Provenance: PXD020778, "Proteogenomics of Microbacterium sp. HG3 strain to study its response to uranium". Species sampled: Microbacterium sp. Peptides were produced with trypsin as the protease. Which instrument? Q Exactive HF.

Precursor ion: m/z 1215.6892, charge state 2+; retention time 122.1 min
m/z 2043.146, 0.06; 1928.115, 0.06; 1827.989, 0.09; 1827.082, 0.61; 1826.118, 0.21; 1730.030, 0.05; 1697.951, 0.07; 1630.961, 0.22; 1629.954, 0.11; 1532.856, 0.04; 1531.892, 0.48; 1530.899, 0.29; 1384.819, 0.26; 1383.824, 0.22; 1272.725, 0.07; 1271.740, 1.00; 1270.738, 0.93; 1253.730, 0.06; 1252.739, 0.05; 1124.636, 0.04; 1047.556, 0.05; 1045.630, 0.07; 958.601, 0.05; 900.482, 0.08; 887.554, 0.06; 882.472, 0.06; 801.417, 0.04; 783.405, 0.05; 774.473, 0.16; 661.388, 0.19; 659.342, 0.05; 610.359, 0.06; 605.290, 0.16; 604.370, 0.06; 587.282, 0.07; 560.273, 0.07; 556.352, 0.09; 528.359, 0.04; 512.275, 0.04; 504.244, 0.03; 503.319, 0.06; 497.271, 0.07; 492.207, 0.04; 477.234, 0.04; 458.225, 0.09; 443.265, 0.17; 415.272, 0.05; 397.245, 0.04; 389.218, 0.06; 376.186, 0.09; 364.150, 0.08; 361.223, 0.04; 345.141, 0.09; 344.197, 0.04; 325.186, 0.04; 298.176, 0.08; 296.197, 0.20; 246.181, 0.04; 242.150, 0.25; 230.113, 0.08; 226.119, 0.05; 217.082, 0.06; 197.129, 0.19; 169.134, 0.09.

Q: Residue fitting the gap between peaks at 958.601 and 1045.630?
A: The observed gap, 87.029, agrees with the residue mass of serine (S), 87.032.

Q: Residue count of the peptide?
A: Residues: 24.

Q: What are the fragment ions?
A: 1271.740 y(13) M+1; 1270.738 y(13); 1531.892 y(15) M+1; 1530.899 y(15); 1384.819 y(14) M+1; 242.150 b(3); 1383.824 y(14); 296.197 int. PVV; 661.388 y(7); 443.265 int. PVVF; 605.290 b(6); 774.473 y(8); 1629.954 y(16); 556.352 int. PVVFL; 376.186 int. LFD; 364.150 int. FDT; 900.482 b(9); 298.176 int. TPV; 1045.630 y(11); 497.271 int. PQSAI; 587.282 b(6)-18; 389.218 b(4); 1253.730 y(13)-17; 503.319 y(5); 887.554 y(9); 882.472 b(9)-18; 604.370 y(6); 610.359 int. PQSAIL; 1252.739 y(13)-18; 1047.556 b(10); 783.405 b(8)-18; 958.601 y(10); 361.223 a(4); 477.234 int. LFDT; 801.417 b(8); 397.245 int. TPVV; 246.181 y(2); 504.244 b(5)

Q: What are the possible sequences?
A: GALFDTPVVFLPQSAILGTGTVVK - 99%

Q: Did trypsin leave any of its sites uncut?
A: No site was missed.